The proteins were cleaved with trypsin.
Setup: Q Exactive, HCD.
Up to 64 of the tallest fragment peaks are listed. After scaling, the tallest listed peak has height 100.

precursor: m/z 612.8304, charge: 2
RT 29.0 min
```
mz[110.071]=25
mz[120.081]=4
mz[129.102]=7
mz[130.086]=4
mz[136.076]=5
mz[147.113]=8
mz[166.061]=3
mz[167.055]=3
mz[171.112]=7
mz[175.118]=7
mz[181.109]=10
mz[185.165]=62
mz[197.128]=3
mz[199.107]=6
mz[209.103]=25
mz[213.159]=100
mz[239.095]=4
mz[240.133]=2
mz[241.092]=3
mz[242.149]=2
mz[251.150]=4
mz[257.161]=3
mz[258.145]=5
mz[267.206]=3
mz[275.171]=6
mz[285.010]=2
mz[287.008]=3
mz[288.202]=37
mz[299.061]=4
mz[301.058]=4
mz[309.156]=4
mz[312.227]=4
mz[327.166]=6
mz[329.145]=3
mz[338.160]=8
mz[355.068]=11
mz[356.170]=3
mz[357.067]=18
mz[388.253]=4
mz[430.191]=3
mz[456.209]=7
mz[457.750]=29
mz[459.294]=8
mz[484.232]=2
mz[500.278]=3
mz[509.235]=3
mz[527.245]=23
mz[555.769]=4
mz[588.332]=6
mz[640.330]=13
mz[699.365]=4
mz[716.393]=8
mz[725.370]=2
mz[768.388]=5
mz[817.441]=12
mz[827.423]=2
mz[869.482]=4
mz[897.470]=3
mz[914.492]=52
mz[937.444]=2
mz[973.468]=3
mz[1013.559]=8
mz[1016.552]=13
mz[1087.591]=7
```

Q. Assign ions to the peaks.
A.
288.202  y2
110.071  immonium H
209.103  b2
1016.552  y8
181.109  a2
338.160  b3-18
175.118  y1
1087.591  y9
120.081  immonium F
869.482  y7
356.170  b3
500.278  y4
937.444  b8
725.370  b6
484.232  b4

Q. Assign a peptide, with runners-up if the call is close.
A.
* HAFQQLPDIR [99%]

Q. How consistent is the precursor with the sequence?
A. Referenced to the computed m/z of 612.8278, the error is +4.2 ppm.

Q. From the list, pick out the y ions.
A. y1, y2, y4, y7, y8 and y9.

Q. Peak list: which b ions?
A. b2, b3, b4, b6 and b8.